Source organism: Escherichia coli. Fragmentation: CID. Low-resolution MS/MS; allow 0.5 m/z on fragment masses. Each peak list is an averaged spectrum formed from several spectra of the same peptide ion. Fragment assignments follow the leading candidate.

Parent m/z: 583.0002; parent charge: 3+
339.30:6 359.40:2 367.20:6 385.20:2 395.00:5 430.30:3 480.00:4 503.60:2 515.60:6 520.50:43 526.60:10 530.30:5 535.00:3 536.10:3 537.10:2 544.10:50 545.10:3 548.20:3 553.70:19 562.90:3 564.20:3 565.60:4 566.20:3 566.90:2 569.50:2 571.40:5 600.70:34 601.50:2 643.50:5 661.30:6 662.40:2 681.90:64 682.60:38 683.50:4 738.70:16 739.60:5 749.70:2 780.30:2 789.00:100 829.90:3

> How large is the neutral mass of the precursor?
A neutral mass of 1745.979 Da follows from (m/z − 1.00728) × 3.

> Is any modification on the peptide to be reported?
No modification to report.

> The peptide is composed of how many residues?
Length: 17 residues.

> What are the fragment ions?
y8++ 430.30
y11++ 544.10
y12++ 600.70
y13++ 681.90
y14++ 738.70
y15++ 789.00
y15+++ 526.60
b4 385.20
b5 548.20
b6 661.30
b4-H2O 367.20
b5-H2O 530.30
y16-H2O+++ or y16-NH3+++ 553.70
b6 isotope 662.40

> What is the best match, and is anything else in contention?
AVTLYLGAVAATVREGR
Est. probability: 99%

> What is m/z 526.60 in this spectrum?
The ion observed at m/z 526.60 is y15+++. It represents the last 15 residues (TLYLGAVAATVREGR), charge 3+.

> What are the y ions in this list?
y8, y11, y12, y13, y14 and y15.

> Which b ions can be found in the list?
b4, b5 and b6.

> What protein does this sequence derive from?
Small ribosomal subunit protein uS2 (rpsB, P0A7V0), residues 209 to 225.